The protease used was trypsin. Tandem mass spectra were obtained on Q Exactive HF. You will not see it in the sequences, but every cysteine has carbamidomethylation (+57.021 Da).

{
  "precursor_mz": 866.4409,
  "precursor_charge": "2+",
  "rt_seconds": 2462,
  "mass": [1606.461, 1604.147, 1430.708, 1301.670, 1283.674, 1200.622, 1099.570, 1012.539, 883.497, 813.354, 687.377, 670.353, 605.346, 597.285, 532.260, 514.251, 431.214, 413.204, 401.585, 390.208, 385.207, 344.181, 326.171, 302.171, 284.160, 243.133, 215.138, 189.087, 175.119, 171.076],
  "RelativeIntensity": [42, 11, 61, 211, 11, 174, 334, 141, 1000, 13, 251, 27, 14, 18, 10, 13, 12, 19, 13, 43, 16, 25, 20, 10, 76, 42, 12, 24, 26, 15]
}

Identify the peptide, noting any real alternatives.
STLETTSEPVPTVSGAR
Probability: 99%
Lower-ranked matches: none found

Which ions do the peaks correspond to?
175.119 -> y1, 390.208 -> y4, 687.377 -> y7, 883.497 -> y9, 1012.539 -> y10, 1099.570 -> y11, 1200.622 -> y12, 1301.670 -> y13, 1430.708 -> y14, 189.087 -> b2, 302.171 -> b3, 431.214 -> b4, 532.260 -> b5, 670.353 -> y7-NH3, 171.076 -> b2-H2O, 284.160 -> b3-H2O, 413.204 -> b4-H2O, 514.251 -> b5-H2O, 215.138 -> internal-TL, 243.133 -> internal-LE, 326.171 -> internal-EPV, 344.181 -> internal-TLE, 385.207 -> internal-PTVS

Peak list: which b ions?
b2, b3, b4 and b5.

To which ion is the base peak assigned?
mz=883.497; ion=y9; description=the last 9 residues (PVPTVSGAR), charge 1+

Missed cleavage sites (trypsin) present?
No.